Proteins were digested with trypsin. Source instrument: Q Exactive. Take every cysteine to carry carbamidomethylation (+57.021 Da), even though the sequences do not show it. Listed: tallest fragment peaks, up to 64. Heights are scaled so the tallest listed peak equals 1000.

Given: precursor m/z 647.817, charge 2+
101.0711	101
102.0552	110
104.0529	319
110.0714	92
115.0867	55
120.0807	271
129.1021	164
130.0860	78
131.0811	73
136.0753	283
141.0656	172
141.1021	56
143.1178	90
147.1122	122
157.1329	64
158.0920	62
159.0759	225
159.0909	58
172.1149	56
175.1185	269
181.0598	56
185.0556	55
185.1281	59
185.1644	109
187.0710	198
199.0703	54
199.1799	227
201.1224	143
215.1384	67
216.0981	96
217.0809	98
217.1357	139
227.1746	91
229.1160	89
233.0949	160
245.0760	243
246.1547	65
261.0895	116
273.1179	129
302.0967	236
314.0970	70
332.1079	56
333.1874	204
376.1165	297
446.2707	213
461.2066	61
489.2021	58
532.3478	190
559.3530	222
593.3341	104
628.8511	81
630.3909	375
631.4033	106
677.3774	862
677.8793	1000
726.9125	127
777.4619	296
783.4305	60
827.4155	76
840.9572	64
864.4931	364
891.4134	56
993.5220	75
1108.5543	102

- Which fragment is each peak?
  175.1185 (y(1) +R), 246.1547 (y(2) +A), 333.1874 (y(3) +S), 446.2707 (y(4) +L), 559.3530 (y(5) +L), 630.3909 (y(6) +A), 777.4619 (y(7) +F), 864.4931 (y(8) +S), 993.5220 (y(9) +E), 1108.5543 (y(10) +D), 187.0710 (b(2) +AD), 302.0967 (b(3) +D), 158.0920 (y(1)-NH3), 159.0759 (a(2)), 314.0970 (int(DES-H2O)), 332.1079 (int(DES)), 102.0552 (immonium E), 120.0807 (immonium F)

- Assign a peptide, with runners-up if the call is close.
  ADDESFALLSAR
Confidence: 0.99

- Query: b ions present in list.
  b2 and b3.

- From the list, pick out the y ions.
  y1, y2, y3, y4, y5, y6, y7, y8, y9 and y10.